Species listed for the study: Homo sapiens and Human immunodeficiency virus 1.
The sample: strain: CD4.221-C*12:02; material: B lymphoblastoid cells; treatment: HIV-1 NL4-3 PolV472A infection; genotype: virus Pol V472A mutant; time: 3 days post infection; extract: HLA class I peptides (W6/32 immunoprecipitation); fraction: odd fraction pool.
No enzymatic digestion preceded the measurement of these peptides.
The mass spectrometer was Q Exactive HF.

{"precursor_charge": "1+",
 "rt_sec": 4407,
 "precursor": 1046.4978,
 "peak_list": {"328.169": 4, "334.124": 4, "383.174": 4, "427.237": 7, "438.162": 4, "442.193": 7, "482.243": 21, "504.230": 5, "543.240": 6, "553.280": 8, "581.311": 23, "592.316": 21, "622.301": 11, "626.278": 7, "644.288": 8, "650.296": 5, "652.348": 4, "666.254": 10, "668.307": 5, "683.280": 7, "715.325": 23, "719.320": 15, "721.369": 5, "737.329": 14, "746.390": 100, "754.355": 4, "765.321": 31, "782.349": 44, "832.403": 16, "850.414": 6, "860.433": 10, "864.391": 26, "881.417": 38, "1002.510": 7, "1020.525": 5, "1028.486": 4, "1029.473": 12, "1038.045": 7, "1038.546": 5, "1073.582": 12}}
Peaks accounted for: 592.316 y5 | 746.390 y7 +PG | 860.433 y8 +N | 683.280 b7 | 782.349 b8 +V | 881.417 b9 +V | 438.162 b5-NH3 | 666.254 b7-NH3 | 765.321 b8-NH3 | 864.391 b9-NH3 | 754.355 a8 | 1028.486 p-H2O | 1029.473 p-NH3 | 328.169 int(PMV) | 383.174 int(PGPM) | 427.237 int(PMVV) | 482.243 int(PGPMV) | 581.311 int(PGPMVV)
Top hit: ADNPGPMVVF
Match confidence: 99%
Other contenders: -
Modified residues: none
Mass error: +0.2 ppm
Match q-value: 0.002
Order not fixed by the main ion series: A1-D2, P4-G5, P6-M7